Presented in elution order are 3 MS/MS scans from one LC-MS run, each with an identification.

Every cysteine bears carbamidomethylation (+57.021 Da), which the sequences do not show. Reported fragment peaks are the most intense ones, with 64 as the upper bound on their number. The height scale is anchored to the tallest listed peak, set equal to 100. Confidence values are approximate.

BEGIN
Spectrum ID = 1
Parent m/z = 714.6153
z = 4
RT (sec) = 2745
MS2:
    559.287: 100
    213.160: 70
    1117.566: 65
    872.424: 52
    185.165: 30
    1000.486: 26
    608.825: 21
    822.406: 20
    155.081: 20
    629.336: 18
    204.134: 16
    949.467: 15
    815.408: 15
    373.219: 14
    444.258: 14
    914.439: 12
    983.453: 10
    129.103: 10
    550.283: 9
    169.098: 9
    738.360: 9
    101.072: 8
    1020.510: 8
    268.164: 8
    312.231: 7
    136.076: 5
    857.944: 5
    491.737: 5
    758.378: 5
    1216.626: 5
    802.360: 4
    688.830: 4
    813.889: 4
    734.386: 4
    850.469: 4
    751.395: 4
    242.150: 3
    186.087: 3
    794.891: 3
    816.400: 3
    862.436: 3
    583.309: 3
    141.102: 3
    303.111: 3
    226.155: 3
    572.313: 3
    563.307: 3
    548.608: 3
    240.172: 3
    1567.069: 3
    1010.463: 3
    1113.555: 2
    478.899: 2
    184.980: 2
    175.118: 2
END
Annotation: y1 = 175.118 | y3 = 373.219 | y4 = 444.258 | y5 = 572.313 | y6 = 629.336 | y7 = 758.378 | y8 = 815.408 | y9 = 872.424 | y10 = 1000.486 | y11 = 1113.555 | y21++ = 1117.566 | b2 = 155.081 | b3 = 268.164 | b7 = 751.395 | b8 = 850.469 | b15++ = 822.406 | b15+++ = 548.608 | y10-NH3 = 983.453 | y10-H2O++ = 491.737 | b7-NH3 = 734.386 | b15-NH3++ = 813.889 | a3 = 240.172 | internal AP-CO = 141.102 | internal AP = 169.098 | internal VL-CO = 185.165 | internal QG = 186.087 | internal VL = 213.160 | internal PK = 226.155 | internal LQ = 242.150 | internal MGN = 303.111 | internal PKEEV = 583.309 | immonium Q = 101.072 | immonium Y = 136.076
Potential peptides:
1) [Delta:H(2)C(2)]-AGIPKEEVKEAYMGNVLQGGEGQAPTR (0.85)
Theoretical neutral mass: 2854.4283 Da
Bond coverage: 16 of 26
Protein's organism: Homo sapiens

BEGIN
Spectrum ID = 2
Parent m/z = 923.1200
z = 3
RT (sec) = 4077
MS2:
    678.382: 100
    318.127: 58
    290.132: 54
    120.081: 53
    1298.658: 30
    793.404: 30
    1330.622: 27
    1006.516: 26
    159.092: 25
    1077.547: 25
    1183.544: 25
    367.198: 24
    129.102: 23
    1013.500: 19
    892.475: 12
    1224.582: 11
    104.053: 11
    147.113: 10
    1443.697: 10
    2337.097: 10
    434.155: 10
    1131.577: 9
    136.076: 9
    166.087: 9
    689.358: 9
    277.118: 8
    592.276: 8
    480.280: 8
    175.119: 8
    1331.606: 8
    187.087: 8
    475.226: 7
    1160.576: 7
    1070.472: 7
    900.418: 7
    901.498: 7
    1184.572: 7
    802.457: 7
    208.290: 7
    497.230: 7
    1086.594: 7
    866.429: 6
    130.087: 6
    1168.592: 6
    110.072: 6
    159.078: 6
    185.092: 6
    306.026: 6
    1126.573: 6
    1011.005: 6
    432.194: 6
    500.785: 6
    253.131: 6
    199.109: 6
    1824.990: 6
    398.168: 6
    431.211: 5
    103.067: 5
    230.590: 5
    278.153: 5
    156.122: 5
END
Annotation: y1 = 147.113 | y3 = 367.198 | y4 = 480.280 | y6 = 678.382 | y7 = 793.404 | y8 = 892.475 | y9 = 1006.516 | y10 = 1077.547 | y11 = 1224.582 | y22++ = 1168.592 | b2 = 318.127 | b3 = 431.211 | b10 = 1070.472 | b11 = 1183.544 | b11++ = 592.276 | b12 = 1330.622 | b13 = 1443.697 | y1-H2O = 129.102 | y1-NH3 = 130.087 | a2 = 290.132 | internal PT = 199.109 | immonium M = 104.053 | immonium H = 110.072 | immonium F = 120.081 | immonium Y = 136.076 | immonium W = 159.092
Potential peptides:
1) MWISSAEHAGLFLVM[Oxidation]ANVDPTIGYK at M+1 (0.99)
Chemical formula: C126H192N30O36S2
Theoretical neutral mass: 2765.3557 Da
Bond coverage: 15 of 24
Protein's organism: Homo sapiens

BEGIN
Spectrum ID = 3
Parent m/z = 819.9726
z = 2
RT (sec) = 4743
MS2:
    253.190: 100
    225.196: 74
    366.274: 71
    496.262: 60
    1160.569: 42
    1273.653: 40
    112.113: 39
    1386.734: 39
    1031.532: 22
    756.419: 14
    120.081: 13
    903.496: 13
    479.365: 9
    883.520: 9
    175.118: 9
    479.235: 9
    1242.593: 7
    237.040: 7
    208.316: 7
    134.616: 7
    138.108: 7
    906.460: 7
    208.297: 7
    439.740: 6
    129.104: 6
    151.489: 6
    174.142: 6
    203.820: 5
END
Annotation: y1 = 175.118 | y4 = 496.262 | y6 = 756.419 | y7 = 903.496 | y8 = 1031.532 | y9 = 1160.569 | y10 = 1273.653 | y11 = 1386.734 | b2 = 253.190 | b3 = 366.274 | b4 = 479.365 | b7 = 883.520 | y4-NH3 = 479.235 | a1 = 112.113 | a2 = 225.196 | immonium F = 120.081
Potential peptides:
1) [Delta:H(2)C(2)]-ILLLEQFFLPHSR (0.85)
Theoretical neutral mass: 1637.9293 Da
Bond coverage: 8 of 12
Protein's organism: Homo sapiens

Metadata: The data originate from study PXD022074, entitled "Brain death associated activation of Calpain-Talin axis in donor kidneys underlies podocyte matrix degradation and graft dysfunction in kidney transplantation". The biological source of the sample is Homo sapiens. Biopsies homogenised in RIPA with inhibitors; pools of five per outcome separated by SDS-PAGE, lanes cut into horizontal slices, in-gel reduction, alkylation and trypsin digestion; nano-UHPLC-MS/MS on Q Exactive HF, label-free. Enzyme used for proteolysis: trypsin. MS used: Q Exactive HF.